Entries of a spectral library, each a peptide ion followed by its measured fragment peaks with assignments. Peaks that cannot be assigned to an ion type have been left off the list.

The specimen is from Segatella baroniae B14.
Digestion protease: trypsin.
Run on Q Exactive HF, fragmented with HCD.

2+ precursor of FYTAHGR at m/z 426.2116
110.072|56 immonium H
120.081|999 immonium F
136.076|589 immonium Y
175.119|76 y1
220.622|39 y4 2+
232.140|74 y2
262.140|55 y5-H2O 2+
271.146|87 y5 2+
283.144|465 a2
310.150|30 int TAH
311.139|82 b2
343.672|46 y6-H2O 2+
352.173|40 y3-NH3
352.677|70 y6 2+
369.199|147 y3
394.177|27 b3-H2O
417.207|24 precursor-H2O 2+
440.236|210 y4
523.274|23 y5-H2O
524.260|43 y5-NH3
541.284|668 y5
686.339|28 y6-H2O
704.347|108 y6
Match confidence: very high